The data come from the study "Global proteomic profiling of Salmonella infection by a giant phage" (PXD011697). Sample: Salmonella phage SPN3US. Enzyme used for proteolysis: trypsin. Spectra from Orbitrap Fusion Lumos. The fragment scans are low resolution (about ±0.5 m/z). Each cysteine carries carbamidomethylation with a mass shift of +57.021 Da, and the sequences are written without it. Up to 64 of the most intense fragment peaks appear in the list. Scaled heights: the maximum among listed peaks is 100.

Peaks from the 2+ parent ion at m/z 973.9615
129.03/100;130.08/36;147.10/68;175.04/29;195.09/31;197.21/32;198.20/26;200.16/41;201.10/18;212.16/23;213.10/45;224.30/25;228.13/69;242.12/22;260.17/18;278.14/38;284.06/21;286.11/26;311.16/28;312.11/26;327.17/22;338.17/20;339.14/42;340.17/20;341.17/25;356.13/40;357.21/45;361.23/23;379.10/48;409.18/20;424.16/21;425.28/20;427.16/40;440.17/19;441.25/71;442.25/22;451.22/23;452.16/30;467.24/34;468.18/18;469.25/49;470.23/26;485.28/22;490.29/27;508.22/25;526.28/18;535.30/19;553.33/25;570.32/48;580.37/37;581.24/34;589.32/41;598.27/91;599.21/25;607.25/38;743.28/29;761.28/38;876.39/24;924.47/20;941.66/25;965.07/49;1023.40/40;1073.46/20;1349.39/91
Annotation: {"129.03": "y1-H2O+", "147.10": "y1+", "242.12": "b2+", "260.17": "y2-H2O+", "278.14": "y2+", "338.17": "b3-H2O+", "339.14": "b3-NH3+", "356.13": "b3+", "361.23": "y3-H2O+", "379.10": "y3+", "441.25": "a4+", "451.22": "b4-H2O+", "452.16": "b4-NH3+", "469.25": "b4+", "508.22": "y4+", "580.37": "b5-H2O+", "598.27": "b5+", "599.21": "b5+ isotope", "607.25": "y5+", "876.39": "y8+", "924.47": "b8+", "965.07": "parent-H2O++", "1023.40": "y9+", "1349.39": "y12+"}
Ranking:
- KLNIEPNDFN[-17.0265]GDVETMK: moderate, 70%
Observed mass: 1945.908 Da